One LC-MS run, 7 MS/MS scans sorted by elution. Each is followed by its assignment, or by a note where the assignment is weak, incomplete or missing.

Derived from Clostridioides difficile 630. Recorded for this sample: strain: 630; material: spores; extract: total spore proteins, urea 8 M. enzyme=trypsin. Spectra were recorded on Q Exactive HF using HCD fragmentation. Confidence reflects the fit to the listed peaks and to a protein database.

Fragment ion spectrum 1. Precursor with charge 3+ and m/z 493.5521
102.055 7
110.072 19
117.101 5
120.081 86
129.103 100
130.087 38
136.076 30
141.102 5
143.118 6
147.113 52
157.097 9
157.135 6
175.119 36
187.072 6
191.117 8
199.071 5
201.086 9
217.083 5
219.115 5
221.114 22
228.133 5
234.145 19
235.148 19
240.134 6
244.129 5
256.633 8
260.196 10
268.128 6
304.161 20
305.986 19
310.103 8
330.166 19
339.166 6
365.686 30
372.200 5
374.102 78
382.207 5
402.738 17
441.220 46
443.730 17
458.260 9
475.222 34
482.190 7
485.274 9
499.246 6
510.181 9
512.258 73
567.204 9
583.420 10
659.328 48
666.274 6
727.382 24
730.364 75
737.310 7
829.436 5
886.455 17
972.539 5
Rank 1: EDM(ox)AEGVAFAHER via the M+1 peak
ID confidence: almost certain, 99%
Also possible: none in contention
Monoisotopic mass: 1476.6303 Da | Backbone bonds with an ion: 8 of 12 | Residues the ladder does not order: E1-E5
Peaks accounted for: [(102.055, "a1"), (110.072, "immonium H"), (120.081, "immonium F"), (129.103, "internal GV-CO"), (157.097, "internal GV"), (175.119, "y1"), (187.072, "internal EG"), (201.086, "internal AE"), (217.083, "a2"), (221.114, "y3^2+"), (228.133, "internal GVA"), (256.633, "y4^2+"), (304.161, "y2"), (330.166, "y5^2+"), (365.686, "y6^2+"), (374.102, "b3-H2O"), (441.220, "y3"), (443.730, "y8^2+"), (499.246, "y9-H2O^2+"), (512.258, "y4"), (659.328, "y5"), (730.364, "y6"), (829.436, "y7"), (886.455, "y8")]

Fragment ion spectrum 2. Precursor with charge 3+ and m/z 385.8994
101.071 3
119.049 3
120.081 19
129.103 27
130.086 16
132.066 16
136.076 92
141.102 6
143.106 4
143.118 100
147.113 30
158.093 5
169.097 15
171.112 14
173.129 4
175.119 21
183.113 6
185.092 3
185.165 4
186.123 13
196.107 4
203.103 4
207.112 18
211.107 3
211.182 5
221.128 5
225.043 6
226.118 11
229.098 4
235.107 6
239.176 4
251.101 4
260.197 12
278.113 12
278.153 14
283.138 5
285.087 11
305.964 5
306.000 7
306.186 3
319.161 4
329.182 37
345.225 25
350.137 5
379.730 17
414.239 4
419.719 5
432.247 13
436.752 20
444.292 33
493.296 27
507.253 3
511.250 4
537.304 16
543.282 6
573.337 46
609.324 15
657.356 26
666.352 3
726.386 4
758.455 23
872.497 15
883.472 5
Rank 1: AVLNK(cam)EVGLR
ID confidence: more likely than not, 75%
Also possible: none in contention
Peaks accounted for: [(143.118, "a2"), (158.093, "y1-NH3"), (171.112, "b2"), (175.119, "y1"), (345.225, "y3"), (379.730, "y6^2+"), (436.752, "y7^2+"), (444.292, "y4"), (493.296, "y8^2+"), (573.337, "y5"), (758.455, "y6"), (872.497, "y7")]

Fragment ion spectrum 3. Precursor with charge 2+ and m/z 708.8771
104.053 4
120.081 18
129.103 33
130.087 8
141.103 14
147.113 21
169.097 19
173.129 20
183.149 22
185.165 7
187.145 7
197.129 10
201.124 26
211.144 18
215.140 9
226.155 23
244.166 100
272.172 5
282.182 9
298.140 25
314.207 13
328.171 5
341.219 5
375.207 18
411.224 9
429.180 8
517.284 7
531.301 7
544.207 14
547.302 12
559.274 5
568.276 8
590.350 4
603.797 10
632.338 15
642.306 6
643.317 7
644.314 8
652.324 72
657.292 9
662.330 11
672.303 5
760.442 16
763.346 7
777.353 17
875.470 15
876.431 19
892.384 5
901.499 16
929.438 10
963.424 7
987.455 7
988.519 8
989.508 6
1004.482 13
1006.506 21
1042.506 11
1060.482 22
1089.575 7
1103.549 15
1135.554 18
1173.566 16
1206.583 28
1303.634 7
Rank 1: TVIVQVN(deam)DQFPR
ID confidence: almost certain, 99%
Also possible: none in contention
Monoisotopic mass: 1415.7409 Da | Backbone bonds with an ion: 7 of 11 | Residues the ladder does not order: T1-V2, Q5-V6, Q9-F10, P11-R12
Peaks accounted for: [(120.081, "immonium F"), (173.129, "a2"), (201.124, "b2"), (272.172, "y2"), (314.207, "b3"), (547.302, "y4"), (644.314, "y5-H2O"), (662.330, "y5"), (777.353, "y6"), (987.455, "y8-NH3"), (1004.482, "y8"), (1103.549, "y9")]

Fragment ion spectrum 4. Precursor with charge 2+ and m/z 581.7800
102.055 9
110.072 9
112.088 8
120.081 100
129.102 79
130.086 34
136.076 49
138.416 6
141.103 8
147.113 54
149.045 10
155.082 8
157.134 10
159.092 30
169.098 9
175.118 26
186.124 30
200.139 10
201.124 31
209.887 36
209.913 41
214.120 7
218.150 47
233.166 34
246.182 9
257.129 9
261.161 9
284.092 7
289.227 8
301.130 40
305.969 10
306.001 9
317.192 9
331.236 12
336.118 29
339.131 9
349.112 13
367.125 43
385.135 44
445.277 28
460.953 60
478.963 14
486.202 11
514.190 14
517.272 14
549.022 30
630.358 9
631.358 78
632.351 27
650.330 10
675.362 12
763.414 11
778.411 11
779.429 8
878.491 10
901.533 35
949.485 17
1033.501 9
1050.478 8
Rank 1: EGD(-h2o)TFWNIAK
ID confidence: more likely than not, 65%
Also possible: EGDT(-h2o)FWNIAK - less likely, 10%; E(-h2o)GDTFWNIAK - less likely, 10%
Too few site-determining ions to place the modification firmly.
Peaks accounted for, taking the likeliest candidate: [(102.055, "a1"), (120.081, "immonium F"), (129.102, "y1-H2O"), (130.086, "y1-NH3"), (147.113, "y1"), (159.092, "immonium W"), (200.139, "y2-H2O"), (201.124, "y2-NH3"), (218.150, "y2"), (284.092, "b3"), (301.130, "internal WN"), (331.236, "y3"), (367.125, "b4-H2O"), (385.135, "b4"), (445.277, "y4"), (514.190, "b5-H2O"), (631.358, "y5"), (778.411, "y6"), (1033.501, "y9")]

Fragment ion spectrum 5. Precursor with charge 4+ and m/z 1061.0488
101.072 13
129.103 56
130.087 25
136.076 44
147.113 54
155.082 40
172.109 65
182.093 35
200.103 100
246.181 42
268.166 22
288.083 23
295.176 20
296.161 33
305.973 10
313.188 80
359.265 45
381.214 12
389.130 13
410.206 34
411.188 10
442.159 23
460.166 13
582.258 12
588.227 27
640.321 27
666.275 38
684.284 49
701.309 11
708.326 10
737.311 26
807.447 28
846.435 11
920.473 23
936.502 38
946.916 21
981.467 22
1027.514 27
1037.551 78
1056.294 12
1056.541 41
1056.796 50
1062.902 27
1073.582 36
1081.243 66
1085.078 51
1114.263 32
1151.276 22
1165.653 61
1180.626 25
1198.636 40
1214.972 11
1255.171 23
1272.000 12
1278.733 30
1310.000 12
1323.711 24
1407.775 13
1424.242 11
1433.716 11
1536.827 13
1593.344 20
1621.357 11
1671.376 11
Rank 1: QAIDGDTAQVGPQIAEHLNLPSITYAEEIKTEGEYVLVK via the M+1 peak
ID confidence: almost certain, 98%
Also possible: none in contention
Monoisotopic mass: 4239.1587 Da | Backbone bonds with an ion: 18 of 38 | Residues the ladder does not order: Q1-A2, D4-T7, A8-Q9, G11-E16, N19-L20, P21-A26, E32-V36
Peaks accounted for: [(101.072, "a1"), (129.103, "y1-H2O"), (130.087, "y1-NH3"), (136.076, "immonium Y"), (147.113, "y1"), (155.082, "internal GP"), (172.109, "a2"), (182.093, "b2-H2O"), (200.103, "b2"), (246.181, "y2"), (288.083, "internal DGD"), (295.176, "b3-H2O"), (296.161, "b3-NH3"), (313.188, "b3"), (359.265, "y3"), (389.130, "internal DGDT"), (410.206, "b4-H2O"), (411.188, "b4-NH3"), (582.258, "b6-H2O"), (684.284, "b7-NH3"), (701.309, "b7"), (936.502, "y8"), (981.467, "b10-H2O"), (1027.514, "b20-H2O^2+"), (1037.551, "y9"), (1056.294, "prec-H2O^4+"), (1056.541, "prec-NH3^4+"), (1056.796, "prec-NH3^4+ isotope"), (1081.243, "y29^3+"), (1085.078, "y19^2+"), (1114.263, "y30^3+"), (1165.653, "y10"), (1180.626, "y32^3+"), (1198.636, "y21^2+"), (1255.171, "y22^2+"), (1278.733, "y11"), (1310.000, "y36^3+"), (1323.711, "y23^2+"), (1407.775, "y12"), (1536.827, "y13"), (1621.357, "y29^2+")]

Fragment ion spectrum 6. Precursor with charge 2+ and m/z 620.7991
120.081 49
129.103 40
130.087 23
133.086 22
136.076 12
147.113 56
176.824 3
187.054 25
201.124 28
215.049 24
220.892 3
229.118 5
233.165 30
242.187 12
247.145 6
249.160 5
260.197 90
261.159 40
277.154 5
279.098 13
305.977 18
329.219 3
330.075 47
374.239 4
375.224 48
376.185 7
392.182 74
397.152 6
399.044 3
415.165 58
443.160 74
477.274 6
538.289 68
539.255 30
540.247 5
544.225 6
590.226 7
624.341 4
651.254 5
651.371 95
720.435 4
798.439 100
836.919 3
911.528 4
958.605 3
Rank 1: C(pyrocam)ADLFLYDIK
ID confidence: more likely than not, 75%
Also possible: none in contention
Peaks accounted for: [(120.081, "immonium F"), (129.103, "y1-H2O"), (130.087, "y1-NH3"), (136.076, "immonium Y"), (147.113, "y1"), (187.054, "a2"), (201.124, "internal DL-CO"), (215.049, "b2"), (229.118, "internal DL"), (233.165, "internal LF-CO"), (242.187, "y2-H2O"), (249.160, "internal LY-CO"), (260.197, "y2"), (261.159, "internal LF"), (277.154, "internal LY"), (279.098, "internal YD"), (330.075, "b3"), (375.224, "y3"), (376.185, "internal DLF"), (392.182, "internal LYD"), (415.165, "a4"), (443.160, "b4"), (538.289, "y4"), (590.226, "b5"), (651.371, "y5"), (798.439, "y6"), (911.528, "y7")]

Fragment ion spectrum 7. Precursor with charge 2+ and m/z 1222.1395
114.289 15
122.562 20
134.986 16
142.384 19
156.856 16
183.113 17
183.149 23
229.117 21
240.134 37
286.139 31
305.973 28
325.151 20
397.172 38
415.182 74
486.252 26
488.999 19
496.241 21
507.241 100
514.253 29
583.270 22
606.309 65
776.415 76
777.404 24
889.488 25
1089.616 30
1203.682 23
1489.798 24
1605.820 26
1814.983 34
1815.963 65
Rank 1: EGVEVNPIDGTELTVLGLVGDTSK via the M+1 peak
ID confidence: highly likely, 90%
Also possible: none in contention
Monoisotopic mass: 2441.2537 Da | Backbone bonds with an ion: 10 of 23 | Residues the ladder does not order: E1-V3, P7-D9, G10-L13, T14-V15, G17-L18, G20-K24
Peaks accounted for: [(229.117, "internal VE"), (286.139, "b3"), (397.172, "b4-H2O"), (415.182, "b4"), (486.252, "a5"), (496.241, "b5-H2O"), (507.241, "y5"), (514.253, "b5"), (606.309, "y6"), (776.415, "y8"), (889.488, "y9"), (1089.616, "y11"), (1489.798, "y15"), (1814.983, "y18")]